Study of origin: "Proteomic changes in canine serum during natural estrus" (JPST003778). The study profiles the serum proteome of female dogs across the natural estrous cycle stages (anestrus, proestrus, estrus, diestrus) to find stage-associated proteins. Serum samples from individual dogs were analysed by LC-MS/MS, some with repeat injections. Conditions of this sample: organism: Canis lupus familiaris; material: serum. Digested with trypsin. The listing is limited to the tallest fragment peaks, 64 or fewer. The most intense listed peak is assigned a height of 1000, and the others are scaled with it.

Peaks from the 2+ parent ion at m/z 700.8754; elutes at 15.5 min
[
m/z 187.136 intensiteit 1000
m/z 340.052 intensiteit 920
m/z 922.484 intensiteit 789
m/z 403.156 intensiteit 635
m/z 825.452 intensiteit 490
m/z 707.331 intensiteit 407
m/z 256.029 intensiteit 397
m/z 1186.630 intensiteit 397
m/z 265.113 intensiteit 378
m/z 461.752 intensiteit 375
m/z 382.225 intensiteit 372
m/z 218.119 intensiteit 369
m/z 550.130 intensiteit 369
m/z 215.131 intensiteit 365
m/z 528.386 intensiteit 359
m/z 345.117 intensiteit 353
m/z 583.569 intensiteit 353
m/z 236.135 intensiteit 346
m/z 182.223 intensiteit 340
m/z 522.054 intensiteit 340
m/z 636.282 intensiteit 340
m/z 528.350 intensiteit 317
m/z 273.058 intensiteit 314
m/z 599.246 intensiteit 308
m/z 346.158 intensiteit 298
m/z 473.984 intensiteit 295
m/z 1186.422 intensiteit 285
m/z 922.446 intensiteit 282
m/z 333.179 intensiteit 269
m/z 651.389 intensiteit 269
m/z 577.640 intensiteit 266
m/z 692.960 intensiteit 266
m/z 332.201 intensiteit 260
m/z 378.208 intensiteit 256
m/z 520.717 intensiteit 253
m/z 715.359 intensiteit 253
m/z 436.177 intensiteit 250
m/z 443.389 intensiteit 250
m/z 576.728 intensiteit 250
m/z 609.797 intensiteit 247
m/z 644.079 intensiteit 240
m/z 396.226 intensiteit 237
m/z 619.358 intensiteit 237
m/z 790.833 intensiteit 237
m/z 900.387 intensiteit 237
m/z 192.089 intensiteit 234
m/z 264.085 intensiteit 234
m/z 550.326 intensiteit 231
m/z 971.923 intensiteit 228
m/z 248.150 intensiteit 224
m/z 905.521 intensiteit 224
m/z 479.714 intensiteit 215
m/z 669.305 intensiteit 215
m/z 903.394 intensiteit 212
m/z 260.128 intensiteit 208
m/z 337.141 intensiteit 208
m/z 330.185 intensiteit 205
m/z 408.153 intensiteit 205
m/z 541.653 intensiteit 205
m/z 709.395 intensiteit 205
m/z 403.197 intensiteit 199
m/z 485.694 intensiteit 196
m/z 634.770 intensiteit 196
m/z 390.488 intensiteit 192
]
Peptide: TIYTPSSTVLYR, fairly confident
Modifications: none; Formula: C64H101N15O20; Monoisotopic mass: 1399.7347 Da; Intensity explained: 14%; Bond coverage: 6 of 11
Annotation: b3 378.208, y8^2 461.752, y4 550.326, y5 651.389, y7 825.452, y8 922.484, y10 1186.630